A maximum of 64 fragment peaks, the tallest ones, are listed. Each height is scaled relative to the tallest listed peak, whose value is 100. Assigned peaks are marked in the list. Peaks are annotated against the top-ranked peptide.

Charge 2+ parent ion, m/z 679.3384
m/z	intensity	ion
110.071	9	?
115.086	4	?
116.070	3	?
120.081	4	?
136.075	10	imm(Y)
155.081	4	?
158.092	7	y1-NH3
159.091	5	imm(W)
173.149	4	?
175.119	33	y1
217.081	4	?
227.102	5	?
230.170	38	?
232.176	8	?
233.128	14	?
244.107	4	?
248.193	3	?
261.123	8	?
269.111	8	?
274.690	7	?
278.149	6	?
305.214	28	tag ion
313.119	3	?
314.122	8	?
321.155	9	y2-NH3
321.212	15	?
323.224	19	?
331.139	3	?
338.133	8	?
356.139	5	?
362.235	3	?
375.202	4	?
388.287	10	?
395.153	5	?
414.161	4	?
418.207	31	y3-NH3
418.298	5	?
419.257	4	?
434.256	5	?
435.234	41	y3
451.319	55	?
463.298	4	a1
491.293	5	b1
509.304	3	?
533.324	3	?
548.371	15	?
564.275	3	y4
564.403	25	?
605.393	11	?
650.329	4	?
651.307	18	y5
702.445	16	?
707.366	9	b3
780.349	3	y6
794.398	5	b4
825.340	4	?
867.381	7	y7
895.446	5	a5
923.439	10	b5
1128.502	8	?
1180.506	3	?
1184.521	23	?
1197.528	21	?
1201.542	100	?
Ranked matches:
  [TMTpro]-WSESEPYR	0.99
Chemical formula: C55[13C]7H89N13[15N]2O19; Mass error: -0.9 ppm; Bonds covered: 6 of 7; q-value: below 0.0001; Protein: E3 ubiquitin-protein ligase UBR5 (Ubr5, Q80TP3); Residues: 389-396; Protein's organism: Mus musculus; Measured neutral mass: 1356.662 Da; Residues the ladder does not order: P6-Y7

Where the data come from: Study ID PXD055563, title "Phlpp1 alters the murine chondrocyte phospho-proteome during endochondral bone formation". The sample under study is from Mus musculus. Proteins were cut into peptides with trypsin. Acquired on Orbitrap Fusion Lumos.